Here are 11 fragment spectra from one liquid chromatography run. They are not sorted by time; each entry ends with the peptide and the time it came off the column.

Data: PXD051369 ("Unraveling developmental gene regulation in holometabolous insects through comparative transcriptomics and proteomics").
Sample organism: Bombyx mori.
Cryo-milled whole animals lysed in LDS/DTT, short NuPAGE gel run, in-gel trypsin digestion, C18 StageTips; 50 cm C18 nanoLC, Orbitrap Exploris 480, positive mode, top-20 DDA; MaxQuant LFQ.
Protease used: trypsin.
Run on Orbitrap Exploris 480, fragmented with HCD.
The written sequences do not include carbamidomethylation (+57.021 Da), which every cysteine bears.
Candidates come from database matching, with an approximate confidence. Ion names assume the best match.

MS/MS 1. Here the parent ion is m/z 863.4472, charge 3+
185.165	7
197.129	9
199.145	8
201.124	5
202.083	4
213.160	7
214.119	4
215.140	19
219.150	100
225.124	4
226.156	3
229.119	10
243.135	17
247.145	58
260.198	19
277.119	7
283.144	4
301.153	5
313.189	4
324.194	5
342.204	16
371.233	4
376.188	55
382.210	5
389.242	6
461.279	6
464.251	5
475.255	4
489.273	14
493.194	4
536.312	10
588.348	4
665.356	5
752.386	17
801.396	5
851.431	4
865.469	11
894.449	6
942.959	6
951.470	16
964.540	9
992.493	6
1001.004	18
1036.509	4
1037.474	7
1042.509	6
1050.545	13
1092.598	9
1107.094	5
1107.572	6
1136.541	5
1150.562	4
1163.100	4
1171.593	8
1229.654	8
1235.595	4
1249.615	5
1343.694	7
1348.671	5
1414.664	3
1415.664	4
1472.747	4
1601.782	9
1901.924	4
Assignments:
y(2): 260.198
y(3): 389.242
y(4): 536.312
y(5): 665.356
y(6): 752.386
y(7): 865.469
y(8): 964.540
y(9): 1092.598
y(10): 1229.654
y(11): 1343.694
y(12): 1472.747
y(13): 1601.782
y(13) 2+: 801.396
y(15) 2+: 894.449
y(16): 1901.924
y(16) 2+: 951.470
y(17) 2+: 1001.004
y(18) 2+: 1050.545
y(19) 2+: 1107.094
y(20) 2+: 1171.593
b(2): 247.145
b(3): 376.188
b(4): 489.273
b(5): 588.348
y(3)-H2O: 371.233
y(16)-NH3 2+: 942.959
y(17)-NH3 2+: 992.493
y(20)-NH3 2+: 1163.100
a(2): 219.150
a(4): 461.279
internal IV-CO: 185.165
internal VV: 199.145
internal IS: 201.124
internal NS: 202.083
internal IV: 213.160
internal VN: 214.119
internal EI-CO: 215.140
internal EI-H2O: 225.124
internal VE: 229.119
internal EI: 243.135
internal EF: 277.119
internal VNS: 301.153
internal VVN: 313.189
internal VEI-H2O: 324.194
internal VEI: 342.204
internal SEFE: 493.194
Peptide: FVEIVVNSVEENHQVISEFEIK, probability 99%
RT (min): 106.7

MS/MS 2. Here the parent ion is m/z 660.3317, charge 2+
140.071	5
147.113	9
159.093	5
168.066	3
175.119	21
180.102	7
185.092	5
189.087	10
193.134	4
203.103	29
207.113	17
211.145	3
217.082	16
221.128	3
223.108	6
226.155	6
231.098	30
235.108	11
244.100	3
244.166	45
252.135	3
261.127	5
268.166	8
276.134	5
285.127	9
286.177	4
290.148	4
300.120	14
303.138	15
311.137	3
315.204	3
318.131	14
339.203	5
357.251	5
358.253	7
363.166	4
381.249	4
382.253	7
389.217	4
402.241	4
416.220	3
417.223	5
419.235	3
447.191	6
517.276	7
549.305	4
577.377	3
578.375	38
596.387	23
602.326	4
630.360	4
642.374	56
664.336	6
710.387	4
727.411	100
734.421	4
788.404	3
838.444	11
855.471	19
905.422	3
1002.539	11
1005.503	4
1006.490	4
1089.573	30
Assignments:
y(1): 175.119
y(2): 290.148
y(3): 389.217
y(4): 517.276
y(5): 630.360
y(6): 727.411
y(7): 855.471
y(8): 1002.539
y(9): 1089.573
b(2): 231.098
b(3): 318.131
y(6)-NH3: 710.387
y(7)-NH3: 838.444
y(7)-H2O 2+: 419.235
b(3)-H2O: 300.120
b(4)-H2O: 447.191
a(2): 203.103
internal ES-CO: 189.087
internal SF-CO: 207.113
internal PI: 211.145
internal ES: 217.082
internal SF: 235.108
internal FQ: 276.134
internal QPI: 339.203
internal SFQ: 363.166
Peptide: TESFQPIQVDR, probability 99%
RT (min): 64.9

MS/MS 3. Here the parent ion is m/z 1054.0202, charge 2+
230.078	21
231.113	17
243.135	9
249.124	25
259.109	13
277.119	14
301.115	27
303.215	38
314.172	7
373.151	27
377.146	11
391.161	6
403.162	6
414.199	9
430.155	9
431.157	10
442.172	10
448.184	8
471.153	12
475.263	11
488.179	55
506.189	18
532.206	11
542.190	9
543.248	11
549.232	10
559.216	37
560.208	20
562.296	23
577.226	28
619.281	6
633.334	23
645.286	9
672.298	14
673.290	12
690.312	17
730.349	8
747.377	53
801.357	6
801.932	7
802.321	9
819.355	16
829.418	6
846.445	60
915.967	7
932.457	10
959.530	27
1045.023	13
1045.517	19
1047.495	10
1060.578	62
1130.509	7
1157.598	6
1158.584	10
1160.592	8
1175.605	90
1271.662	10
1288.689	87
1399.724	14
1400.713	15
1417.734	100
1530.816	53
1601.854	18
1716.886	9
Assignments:
y(2): 303.215
y(4): 475.263
y(5): 562.296
y(6): 633.334
y(7): 747.377
y(8): 846.445
y(9): 959.530
y(10): 1060.578
y(11): 1175.605
y(12): 1288.689
y(13): 1417.734
y(14): 1530.816
y(15): 1601.854
y(16): 1716.886
y(17) 2+: 915.967
b(2): 277.119
b(3): 391.161
b(4): 506.189
b(5): 577.226
b(6): 690.312
b(7): 819.355
y(7)-NH3: 730.349
y(8)-NH3: 829.418
y(11)-H2O: 1157.598
y(11)-NH3: 1158.584
y(12)-NH3: 1271.662
y(13)-H2O: 1399.724
y(13)-NH3: 1400.713
b(2)-H2O: 259.109
b(3)-H2O: 373.151
b(4)-H2O: 488.179
b(5)-H2O: 559.216
b(6)-H2O: 672.298
b(6)-NH3: 673.290
b(7)-NH3: 802.321
b(10)-H2O: 1130.509
a(2): 249.124
a(5): 549.232
precursor-H2O 2+: 1045.023
precursor-NH3 2+: 1045.517
internal ND: 230.078
internal LE: 243.135
internal NDA: 301.115
internal ALE: 314.172
internal FND: 377.146
internal NDAL: 414.199
internal FNDA: 448.184
Peptide: EFNDALELDTIVNASGDRK, probability 99%
RT (min): 93.0

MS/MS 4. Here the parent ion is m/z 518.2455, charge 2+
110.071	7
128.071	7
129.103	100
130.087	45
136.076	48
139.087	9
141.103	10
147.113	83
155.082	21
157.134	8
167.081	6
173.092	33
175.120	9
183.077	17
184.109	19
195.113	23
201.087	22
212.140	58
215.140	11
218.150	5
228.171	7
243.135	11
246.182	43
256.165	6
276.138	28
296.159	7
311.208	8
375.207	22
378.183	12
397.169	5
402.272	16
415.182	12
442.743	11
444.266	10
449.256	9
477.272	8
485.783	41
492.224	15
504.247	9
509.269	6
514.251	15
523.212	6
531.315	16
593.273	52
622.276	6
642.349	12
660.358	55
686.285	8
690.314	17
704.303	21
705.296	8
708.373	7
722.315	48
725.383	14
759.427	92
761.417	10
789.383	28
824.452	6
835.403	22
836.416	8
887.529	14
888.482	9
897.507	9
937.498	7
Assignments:
y(1): 147.113
y(2): 218.150
y(3): 378.183
y(4): 492.224
y(5): 593.273
y(6): 722.315
y(7): 835.403
b(2): 201.087
y(1)-H2O: 129.103
y(1)-NH3: 130.087
y(6)-H2O: 704.303
y(6)-NH3: 705.296
b(2)-H2O: 183.077
b(3)-H2O: 296.159
a(2): 173.092
Peptide: EALETNCAK, probability 99%
Probably mixed in: M[+15.9949]KVEEGVVK, 2+, precursor 517.78. Ions: y(2) 246.182, b(2) 276.138, b(3) 375.207, y(4) 402.272, b(4) 504.247, y(5) 531.315, y(6) 660.358, b(6) 690.314, y(7) 759.427, b(7) 789.383
RT (min): 26.4

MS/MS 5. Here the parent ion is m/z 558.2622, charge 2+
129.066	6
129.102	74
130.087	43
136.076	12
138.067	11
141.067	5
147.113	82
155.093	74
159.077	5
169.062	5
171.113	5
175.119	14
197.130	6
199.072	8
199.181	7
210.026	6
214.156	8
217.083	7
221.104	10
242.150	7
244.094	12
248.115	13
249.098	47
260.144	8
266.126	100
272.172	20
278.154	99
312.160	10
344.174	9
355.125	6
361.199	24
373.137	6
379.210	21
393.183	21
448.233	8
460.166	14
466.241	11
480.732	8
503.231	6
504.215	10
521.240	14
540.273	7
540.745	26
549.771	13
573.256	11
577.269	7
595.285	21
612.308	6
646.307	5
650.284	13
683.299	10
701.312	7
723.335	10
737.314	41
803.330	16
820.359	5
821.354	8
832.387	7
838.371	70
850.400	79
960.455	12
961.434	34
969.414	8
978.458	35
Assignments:
y(1): 147.113
y(2): 278.154
y(3): 393.183
y(4): 521.240
y(5): 650.284
y(6): 737.314
y(7): 850.400
y(8): 978.458
b(2): 266.126
b(3): 379.210
b(4): 466.241
b(5): 595.285
b(7): 838.371
b(8): 969.414
y(1)-H2O: 129.102
y(1)-NH3: 130.087
y(2)-H2O: 260.144
y(4)-H2O: 503.231
y(4)-NH3: 504.215
y(7)-H2O: 832.387
y(8)-H2O: 960.455
y(8)-NH3: 961.434
y(8)-H2O 2+: 480.732
b(2)-H2O: 248.115
b(2)-NH3: 249.098
b(3)-H2O: 361.199
b(4)-H2O: 448.233
b(5)-H2O: 577.269
b(7)-H2O: 820.359
internal SE-H2O: 199.072
internal QL-CO: 214.156
internal SE: 217.083
internal QL: 242.150
internal QD: 244.094
internal EQD-H2O: 355.125
internal EQD: 373.137
internal SEQD: 460.166
Peptide: HQLSEQDMK, probability 99%
RT (min): 25.3

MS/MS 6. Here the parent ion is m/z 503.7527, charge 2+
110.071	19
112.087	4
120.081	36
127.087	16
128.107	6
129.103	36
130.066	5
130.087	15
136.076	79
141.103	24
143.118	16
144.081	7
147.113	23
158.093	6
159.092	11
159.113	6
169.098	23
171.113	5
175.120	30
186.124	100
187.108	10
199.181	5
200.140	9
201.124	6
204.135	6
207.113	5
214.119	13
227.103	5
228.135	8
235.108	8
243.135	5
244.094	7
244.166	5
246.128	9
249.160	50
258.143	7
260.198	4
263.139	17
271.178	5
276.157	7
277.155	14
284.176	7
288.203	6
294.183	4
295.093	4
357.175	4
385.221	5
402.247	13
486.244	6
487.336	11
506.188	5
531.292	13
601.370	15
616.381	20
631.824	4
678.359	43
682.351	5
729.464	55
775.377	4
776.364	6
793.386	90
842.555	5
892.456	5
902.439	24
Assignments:
y(1): 175.120
y(2): 288.203
y(3): 402.247
y(4): 531.292
y(5): 678.359
y(6): 793.386
y(7): 892.456
b(2): 214.119
y(1)-NH3: 158.093
y(2)-NH3: 271.178
y(3)-NH3: 385.221
y(6)-H2O: 775.377
y(6)-NH3: 776.364
a(2): 186.124
internal ENI: 357.175
internal DFEN: 506.188
imm(R-NH3): 112.087
imm(F): 120.081
Peptide: NVDFENIR, probability 99%
RT (min): 59.4

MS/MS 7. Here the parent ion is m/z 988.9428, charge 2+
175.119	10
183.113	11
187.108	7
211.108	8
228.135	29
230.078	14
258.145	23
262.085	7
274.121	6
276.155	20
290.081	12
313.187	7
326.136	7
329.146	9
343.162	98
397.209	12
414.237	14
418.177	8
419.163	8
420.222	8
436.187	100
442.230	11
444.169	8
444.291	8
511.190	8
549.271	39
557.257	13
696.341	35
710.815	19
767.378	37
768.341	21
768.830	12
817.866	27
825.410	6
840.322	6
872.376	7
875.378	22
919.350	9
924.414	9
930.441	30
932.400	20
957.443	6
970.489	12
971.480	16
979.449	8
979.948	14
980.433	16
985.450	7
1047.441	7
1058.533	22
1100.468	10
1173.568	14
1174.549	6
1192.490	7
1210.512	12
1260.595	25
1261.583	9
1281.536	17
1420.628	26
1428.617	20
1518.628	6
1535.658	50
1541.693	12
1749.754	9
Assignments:
y(2): 276.155
y(3): 436.187
y(4): 549.271
y(5): 696.341
y(6): 767.378
y(7): 930.441
y(8): 1058.533
y(9): 1173.568
y(10): 1260.595
y(11): 1420.628
y(11) 2+: 710.815
y(12): 1535.658
y(12) 2+: 768.341
y(13) 2+: 817.866
y(14): 1749.754
y(14) 2+: 875.378
y(15) 2+: 932.400
b(2): 228.135
b(3): 343.162
b(4): 442.230
b(5): 557.257
b(8): 919.350
b(9): 1047.441
b(10): 1210.512
b(11): 1281.536
b(12): 1428.617
b(13): 1541.693
y(2)-H2O: 258.145
y(3)-H2O: 418.177
y(3)-NH3: 419.163
y(12)-NH3: 1518.628
b(2)-NH3: 211.108
b(3)-NH3: 326.136
b(10)-H2O: 1192.490
a(4): 414.237
precursor-H2O 2+: 979.948
precursor-NH3 2+: 980.433
internal ND: 230.078
internal CE-CO: 262.085
internal IC: 274.121
internal CE: 290.081
internal NDV: 329.146
Peptide: LNDVDCSDKYAFICEK, probability 99%
RT (min): 65.8

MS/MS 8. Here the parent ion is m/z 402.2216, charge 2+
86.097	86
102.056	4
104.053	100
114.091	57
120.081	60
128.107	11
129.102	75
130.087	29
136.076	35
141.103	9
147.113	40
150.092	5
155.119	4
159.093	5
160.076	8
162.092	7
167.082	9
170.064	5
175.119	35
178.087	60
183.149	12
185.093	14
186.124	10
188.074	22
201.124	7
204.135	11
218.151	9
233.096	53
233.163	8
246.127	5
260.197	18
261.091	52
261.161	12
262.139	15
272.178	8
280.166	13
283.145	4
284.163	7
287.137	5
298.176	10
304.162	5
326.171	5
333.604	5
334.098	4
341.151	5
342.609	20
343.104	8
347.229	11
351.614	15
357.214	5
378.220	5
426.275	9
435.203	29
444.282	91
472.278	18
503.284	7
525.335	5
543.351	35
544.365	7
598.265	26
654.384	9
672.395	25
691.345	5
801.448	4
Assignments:
y(1): 147.113
y(2): 260.197
y(3): 347.229
y(4): 444.282
y(5): 543.351
y(5) 2+: 272.178
y(6): 672.395
b(2): 261.091
y(1)-H2O: 129.102
y(1)-NH3: 130.087
y(4)-H2O: 426.275
y(5)-H2O: 525.335
y(6)-H2O: 654.384
a(2): 233.096
internal PS-H2O: 167.082
internal PS: 185.093
internal SL: 201.124
internal PSL-H2O: 280.166
internal VPS: 284.163
internal PSL: 298.176
internal EVP: 326.171
imm(L/I): 86.097
imm(E): 102.056
imm(M): 104.053
Peptide: MEVPSLK, probability 99%
RT (min): 60.1

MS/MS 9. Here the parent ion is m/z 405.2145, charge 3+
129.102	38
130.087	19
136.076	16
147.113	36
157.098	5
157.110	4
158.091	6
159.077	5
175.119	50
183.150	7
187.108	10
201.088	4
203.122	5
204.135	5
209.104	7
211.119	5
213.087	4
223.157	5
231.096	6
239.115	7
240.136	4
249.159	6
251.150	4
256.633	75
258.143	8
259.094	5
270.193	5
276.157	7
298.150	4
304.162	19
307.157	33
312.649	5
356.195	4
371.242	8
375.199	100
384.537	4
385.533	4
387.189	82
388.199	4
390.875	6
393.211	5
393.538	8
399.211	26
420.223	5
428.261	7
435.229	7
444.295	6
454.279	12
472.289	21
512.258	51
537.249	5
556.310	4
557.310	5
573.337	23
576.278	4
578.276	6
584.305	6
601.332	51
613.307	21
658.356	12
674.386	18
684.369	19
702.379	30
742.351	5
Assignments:
y(1): 175.119
y(2): 304.162
y(3): 375.199
y(4): 512.258
y(4) 2+: 256.633
y(5): 613.307
y(5) 2+: 307.157
y(6): 742.351
b(2): 270.193
b(3): 371.242
b(4): 472.289
b(5): 601.332
b(6): 702.379
b(7) 2+: 420.223
y(1)-H2O: 157.110
y(1)-NH3: 158.091
y(5)-H2O 2+: 298.150
b(4)-H2O: 454.279
b(5)-NH3: 584.305
b(6)-H2O: 684.369
a(4): 444.295
a(5): 573.337
a(6): 674.386
precursor-H2O 3+: 399.211
internal AE: 201.088
internal HA: 209.104
internal TH-CO: 211.119
internal TE-H2O: 213.087
internal TE: 231.096
internal TH: 239.115
Peptide: RLTTETHAER, probability 99%
RT (min): 17.4

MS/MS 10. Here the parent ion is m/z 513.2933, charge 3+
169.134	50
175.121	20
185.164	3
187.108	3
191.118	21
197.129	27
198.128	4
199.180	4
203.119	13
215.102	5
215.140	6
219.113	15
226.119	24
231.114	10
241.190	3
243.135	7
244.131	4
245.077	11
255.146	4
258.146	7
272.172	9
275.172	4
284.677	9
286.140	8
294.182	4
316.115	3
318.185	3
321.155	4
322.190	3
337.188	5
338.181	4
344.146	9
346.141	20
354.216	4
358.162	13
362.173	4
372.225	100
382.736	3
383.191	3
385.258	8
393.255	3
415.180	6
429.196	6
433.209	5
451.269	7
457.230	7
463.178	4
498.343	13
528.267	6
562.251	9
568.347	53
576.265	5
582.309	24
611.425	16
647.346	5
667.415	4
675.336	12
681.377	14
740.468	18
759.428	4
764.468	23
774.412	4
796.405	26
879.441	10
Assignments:
y(2): 275.172
y(3): 372.225
y(5): 568.347
y(5) 2+: 284.677
y(6): 667.415
y(7): 764.468
y(7) 2+: 382.736
b(2): 219.113
b(3): 318.185
b(4): 433.209
b(5): 562.251
b(6): 675.336
b(7): 774.412
y(2)-NH3: 258.146
y(3)-H2O: 354.216
a(2): 191.118
a(6): 647.346
internal PVP: 294.182
internal VDE: 344.146
internal DEL: 358.162
internal FVD: 362.173
internal VDEL: 457.230
Peptide: AFVDELVPVPVPQK, probability 99%
RT (min): 104.5

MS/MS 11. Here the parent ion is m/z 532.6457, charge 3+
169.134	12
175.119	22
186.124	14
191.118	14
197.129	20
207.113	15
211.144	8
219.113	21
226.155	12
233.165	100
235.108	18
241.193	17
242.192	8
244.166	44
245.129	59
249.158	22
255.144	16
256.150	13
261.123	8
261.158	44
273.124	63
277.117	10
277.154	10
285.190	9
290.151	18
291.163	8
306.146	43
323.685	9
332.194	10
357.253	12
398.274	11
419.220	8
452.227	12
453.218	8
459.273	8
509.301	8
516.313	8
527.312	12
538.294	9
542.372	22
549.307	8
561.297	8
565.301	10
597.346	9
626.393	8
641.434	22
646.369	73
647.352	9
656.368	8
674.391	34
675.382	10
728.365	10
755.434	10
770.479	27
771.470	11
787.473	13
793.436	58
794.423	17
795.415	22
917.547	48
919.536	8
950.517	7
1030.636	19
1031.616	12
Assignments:
y(2): 244.166
y(3): 357.253
y(5): 542.372
y(6): 641.434
y(7): 770.479
y(8): 917.547
y(8) 2+: 459.273
y(9): 1030.636
y(10) 2+: 597.346
b(2): 261.158
b(3): 332.194
y(2)-H2O: 226.155
a(2): 233.165
internal VGK: 285.190
internal FAA: 290.151
internal AAY: 306.146
internal VGKL: 398.274
internal FAAY: 453.218
Peptide: LFAAYLFEVGKLPK, probability 99%
RT (min): 107.6